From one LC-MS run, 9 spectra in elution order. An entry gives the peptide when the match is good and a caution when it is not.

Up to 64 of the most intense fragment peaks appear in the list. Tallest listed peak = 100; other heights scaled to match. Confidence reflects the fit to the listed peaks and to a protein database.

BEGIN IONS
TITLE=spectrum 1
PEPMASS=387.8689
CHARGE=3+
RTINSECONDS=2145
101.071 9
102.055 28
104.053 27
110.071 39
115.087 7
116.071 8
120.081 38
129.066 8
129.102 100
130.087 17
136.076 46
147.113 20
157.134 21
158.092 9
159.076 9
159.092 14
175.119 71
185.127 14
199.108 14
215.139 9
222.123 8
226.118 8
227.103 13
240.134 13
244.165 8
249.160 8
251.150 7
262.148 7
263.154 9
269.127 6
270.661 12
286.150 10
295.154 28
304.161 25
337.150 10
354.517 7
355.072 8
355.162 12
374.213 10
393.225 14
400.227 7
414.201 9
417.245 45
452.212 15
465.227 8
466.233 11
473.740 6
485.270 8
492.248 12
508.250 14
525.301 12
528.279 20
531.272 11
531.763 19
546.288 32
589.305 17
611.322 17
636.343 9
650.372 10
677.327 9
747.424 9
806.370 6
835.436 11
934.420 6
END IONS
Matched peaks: none
Likeliest peptide: not identified

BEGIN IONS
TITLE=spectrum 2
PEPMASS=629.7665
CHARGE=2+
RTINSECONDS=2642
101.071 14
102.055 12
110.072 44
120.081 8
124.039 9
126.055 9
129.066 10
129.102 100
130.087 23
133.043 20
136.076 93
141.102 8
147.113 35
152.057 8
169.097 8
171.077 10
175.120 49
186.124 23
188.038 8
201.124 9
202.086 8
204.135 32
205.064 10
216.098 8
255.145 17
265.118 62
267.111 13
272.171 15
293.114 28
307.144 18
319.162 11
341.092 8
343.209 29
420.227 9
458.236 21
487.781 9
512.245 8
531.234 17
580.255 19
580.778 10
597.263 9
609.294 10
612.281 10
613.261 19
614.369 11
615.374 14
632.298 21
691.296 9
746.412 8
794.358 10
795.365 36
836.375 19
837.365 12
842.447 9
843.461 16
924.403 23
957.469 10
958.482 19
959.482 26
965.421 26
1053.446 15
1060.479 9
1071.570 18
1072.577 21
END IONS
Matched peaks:
129.102	y(1)-H2O+
136.076	immonium Y
265.118	a(2)+
147.113	y(1)+
293.114	b(2)+
965.421	y(8)+
130.087	y(1)-NH3+
133.043	immonium C(cam)
580.255	y(4)+
836.375	y(7)+
307.144	y(2)+
101.071	immonium Q
102.055	immonium E
691.296	y(5)-NH3+
420.227	y(3)+
Likeliest peptide: YEEGAQC[Carbamidomethyl]LC[Carbamidomethyl]K at M+1
Confidence in the match: 0.99

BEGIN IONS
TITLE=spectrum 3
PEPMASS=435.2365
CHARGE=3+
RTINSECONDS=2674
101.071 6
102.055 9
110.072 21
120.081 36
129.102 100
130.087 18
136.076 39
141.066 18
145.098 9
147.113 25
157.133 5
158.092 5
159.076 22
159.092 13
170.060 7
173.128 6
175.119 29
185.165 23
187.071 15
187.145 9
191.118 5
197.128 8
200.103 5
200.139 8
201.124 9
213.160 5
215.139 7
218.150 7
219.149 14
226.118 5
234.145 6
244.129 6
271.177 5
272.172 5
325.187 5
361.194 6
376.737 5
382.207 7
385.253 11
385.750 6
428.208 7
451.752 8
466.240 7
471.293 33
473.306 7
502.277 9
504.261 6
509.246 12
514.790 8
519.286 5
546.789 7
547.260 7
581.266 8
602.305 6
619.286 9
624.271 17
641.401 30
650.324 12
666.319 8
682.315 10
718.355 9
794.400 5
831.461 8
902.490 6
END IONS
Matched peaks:
129.102	y(1)-H2O+
147.113	y(1)+
159.076	a(2)+
130.087	y(1)-NH3+
187.071	b(2)+
502.277	y(10)++
201.124	y(2)-NH3+
102.055	immonium E
831.461	y(8)+
451.752	y(9)++
200.139	y(2)-H2O+
218.150	y(2)+
473.306	y(5)+
902.490	y(9)+
Likeliest peptide: GELTADDKAALAK at M+1
Confidence in the match: 0.99

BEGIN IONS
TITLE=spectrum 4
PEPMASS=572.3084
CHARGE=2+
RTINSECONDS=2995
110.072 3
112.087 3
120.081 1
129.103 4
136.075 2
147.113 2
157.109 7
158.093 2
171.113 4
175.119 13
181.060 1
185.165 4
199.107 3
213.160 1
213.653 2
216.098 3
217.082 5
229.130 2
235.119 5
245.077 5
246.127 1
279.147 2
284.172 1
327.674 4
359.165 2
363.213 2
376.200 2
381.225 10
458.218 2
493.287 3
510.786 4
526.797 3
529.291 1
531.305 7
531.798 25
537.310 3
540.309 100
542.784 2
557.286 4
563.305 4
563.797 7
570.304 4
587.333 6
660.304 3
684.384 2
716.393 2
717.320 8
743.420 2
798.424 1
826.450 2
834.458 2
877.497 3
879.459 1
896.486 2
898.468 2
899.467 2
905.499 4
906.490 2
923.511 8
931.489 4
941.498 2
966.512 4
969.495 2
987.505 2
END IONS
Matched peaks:
540.309	prec-CH4SO++
175.119	y(1)+
923.511	y(9)-CH4SO+
563.797	prec-NH3++
157.109	y(1)-H2O+
587.333	y(5)+
327.674	b(6)++
557.286	b(5)+
563.305	prec-H2O++
905.499	b(9)-CH4SO+
570.304	y(5)-NH3+
493.287	b(5)-CH4SO+
112.087	immonium R-NH3
158.093	y(1)-NH3+
229.130	y(2)-NH3+
743.420	y(7)+
834.458	b(8)-CH4SO+
458.218	b(4)+
898.468	b(8)+
279.147	b(5)++
969.495	b(9)+
376.200	b(7)++
987.505	y(9)+
941.498	a(9)+
529.291	a(5)+
120.081	immonium F
Likeliest peptide: RPM[Oxidation]GVPPFAR
Confidence in the match: 0.90
Other possibilities: RP[Oxidation]MGVPPFAR (prob. 0.05)
Too few site-determining ions to place the modification firmly.

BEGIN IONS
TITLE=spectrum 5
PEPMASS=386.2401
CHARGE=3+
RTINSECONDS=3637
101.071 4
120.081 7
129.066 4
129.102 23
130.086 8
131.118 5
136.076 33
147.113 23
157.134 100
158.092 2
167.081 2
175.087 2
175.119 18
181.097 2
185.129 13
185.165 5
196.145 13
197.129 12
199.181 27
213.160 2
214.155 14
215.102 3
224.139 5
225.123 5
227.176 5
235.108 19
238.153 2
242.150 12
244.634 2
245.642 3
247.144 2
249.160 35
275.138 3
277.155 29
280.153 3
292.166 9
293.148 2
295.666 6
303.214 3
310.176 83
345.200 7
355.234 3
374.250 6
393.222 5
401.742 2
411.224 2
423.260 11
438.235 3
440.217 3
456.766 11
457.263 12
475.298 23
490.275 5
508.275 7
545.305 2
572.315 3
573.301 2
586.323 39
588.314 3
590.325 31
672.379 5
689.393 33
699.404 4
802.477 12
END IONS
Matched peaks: none
Likeliest peptide: none found

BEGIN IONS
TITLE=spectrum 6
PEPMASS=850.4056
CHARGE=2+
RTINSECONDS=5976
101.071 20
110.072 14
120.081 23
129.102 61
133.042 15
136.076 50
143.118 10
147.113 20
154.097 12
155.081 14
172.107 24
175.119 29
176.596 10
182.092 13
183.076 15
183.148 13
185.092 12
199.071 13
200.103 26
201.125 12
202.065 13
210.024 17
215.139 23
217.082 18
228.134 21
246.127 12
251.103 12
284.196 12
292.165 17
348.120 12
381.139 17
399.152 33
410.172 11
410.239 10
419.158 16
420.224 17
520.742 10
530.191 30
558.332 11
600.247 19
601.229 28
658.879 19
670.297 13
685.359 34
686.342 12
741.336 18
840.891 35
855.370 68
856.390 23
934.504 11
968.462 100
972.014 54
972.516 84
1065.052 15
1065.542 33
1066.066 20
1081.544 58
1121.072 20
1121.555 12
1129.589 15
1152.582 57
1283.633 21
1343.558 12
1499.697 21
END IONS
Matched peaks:
968.462	y(8)+
855.370	y(7)+
1081.544	y(9)+
1152.582	y(10)+
136.076	immonium Y
840.891	prec-H2O++
399.152	b(4)-NH3+
530.191	b(5)-NH3+
175.119	y(1)+
601.229	b(6)-NH3+
200.103	b(2)+
172.107	a(2)+
1499.697	y(13)+
1283.633	y(11)+
228.134	internal LN
101.071	a(1)+
600.247	b(6)-H2O+
217.082	internal SE
741.336	y(6)+
419.158	internal ASEM
183.076	b(2)-NH3+
199.071	internal SE-H2O
182.092	b(2)-H2O+
670.297	y(5)+
348.120	internal SEM
Likeliest peptide: QASEMAILNANYMSR at M+1
Confidence in the match: 0.99

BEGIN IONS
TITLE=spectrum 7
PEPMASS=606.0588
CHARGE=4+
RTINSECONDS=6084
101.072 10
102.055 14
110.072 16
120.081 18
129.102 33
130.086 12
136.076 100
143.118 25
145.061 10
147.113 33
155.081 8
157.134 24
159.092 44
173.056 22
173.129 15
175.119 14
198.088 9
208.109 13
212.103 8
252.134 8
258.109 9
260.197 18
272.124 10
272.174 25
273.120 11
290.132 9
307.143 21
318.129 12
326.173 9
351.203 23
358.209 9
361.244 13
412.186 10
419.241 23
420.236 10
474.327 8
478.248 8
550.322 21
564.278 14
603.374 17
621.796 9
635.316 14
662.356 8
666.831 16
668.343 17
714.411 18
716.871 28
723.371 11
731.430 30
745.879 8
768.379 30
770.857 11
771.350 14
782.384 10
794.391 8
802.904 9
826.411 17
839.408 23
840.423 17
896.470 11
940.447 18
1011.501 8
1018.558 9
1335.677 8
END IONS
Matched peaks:
159.092	immonium W
768.379	y(6)+
716.871	y(12)++
272.174	y(2)+
419.241	y(3)+
120.081	immonium F
826.411	b(16)++
668.343	y(11)++
110.072	immonium H
175.119	y(1)+
896.470	y(7)+
273.120	b(4)+
145.061	b(2)+
198.088	b(3)-H2O+
1011.501	y(8)+
252.134	internal GPP
478.248	y(12)+++
1335.677	y(11)+
Likeliest peptide: GSAGIWMINGPPNIDKPHDFPR at M+2
Confidence in the match: 0.60
Other possibilities: GSAGIWMIN[Deamidated]GPPNIDKPHDFPR at M+1 (prob. 0.30)
Deamidation and a 13C precursor both add about 1 Da.

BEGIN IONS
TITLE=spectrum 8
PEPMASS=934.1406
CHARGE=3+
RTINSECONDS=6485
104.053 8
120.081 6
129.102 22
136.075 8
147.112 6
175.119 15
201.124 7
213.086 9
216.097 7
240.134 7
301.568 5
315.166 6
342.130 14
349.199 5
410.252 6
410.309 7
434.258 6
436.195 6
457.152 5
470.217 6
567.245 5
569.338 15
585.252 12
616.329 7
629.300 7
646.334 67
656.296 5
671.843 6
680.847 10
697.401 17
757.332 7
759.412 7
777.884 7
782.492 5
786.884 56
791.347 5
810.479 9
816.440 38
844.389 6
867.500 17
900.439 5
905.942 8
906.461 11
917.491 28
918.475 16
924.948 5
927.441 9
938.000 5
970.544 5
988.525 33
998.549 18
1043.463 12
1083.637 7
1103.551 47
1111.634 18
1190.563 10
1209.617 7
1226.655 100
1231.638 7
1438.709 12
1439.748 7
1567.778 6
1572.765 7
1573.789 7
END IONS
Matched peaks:
1226.655	b(11)+
646.334	y(5)+
786.884	y(14)++
816.440	y(7)+
1111.634	b(10)+
998.549	b(9)+
867.500	b(8)+
697.401	b(6)+
175.119	y(1)+
569.338	b(5)+
810.479	b(7)+
104.053	immonium M
1083.637	a(10)+
1209.617	b(11)-NH3+
759.412	y(6)+
777.884	y(14)-H2O++
1572.765	y(14)+
629.300	y(5)-NH3+
434.258	b(8)++
436.195	y(3)+
349.199	b(6)++
970.544	a(9)+
Likeliest peptide: RELAVQLGMLDP[Oxidation]DERTAAGLPLTC[Carbamidomethyl]R at M+2
Confidence in the match: 0.85

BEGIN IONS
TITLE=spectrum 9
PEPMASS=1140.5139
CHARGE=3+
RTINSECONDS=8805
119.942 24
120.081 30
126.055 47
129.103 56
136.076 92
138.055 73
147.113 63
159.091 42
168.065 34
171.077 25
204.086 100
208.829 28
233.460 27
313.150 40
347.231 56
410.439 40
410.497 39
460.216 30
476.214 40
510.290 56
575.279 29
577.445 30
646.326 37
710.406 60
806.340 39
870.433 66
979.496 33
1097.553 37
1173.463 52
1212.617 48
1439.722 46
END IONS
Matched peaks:
136.076	immonium Y
870.433	y(7)+
147.113	y(1)+
710.406	y(6)+
510.290	y(4)+
129.103	y(1)-H2O+
347.231	y(3)+
1173.463	b(10)+
1212.617	y(10)+
1439.722	y(13)+
159.091	immonium W
313.150	internal APSG
476.214	internal PSGAY
1097.553	y(9)+
460.216	b(4)+
575.279	internal PSGAYV
Likeliest peptide: SSWVM[Oxidation]TC[Carbamidomethyl]AYAPSGAYVAC[Carbamidomethyl]GGLDNIC[Carbamidomethyl]SIYSLK at M+2
Confidence in the match: 0.80
Other possibilities: SSW[Oxidation]VMTC[Carbamidomethyl]AYAPSGAYVAC[Carbamidomethyl]GGLDNIC[Carbamidomethyl]SIYSLK at M+2 (prob. 0.10)
Too few site-determining ions to place the modification firmly.

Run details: Source organism: Dreissena rostriformis bugensis. Experimental condition: material: digestive gland. Digested with trypsin. For these measurements the instrument was Q Exactive HF-X.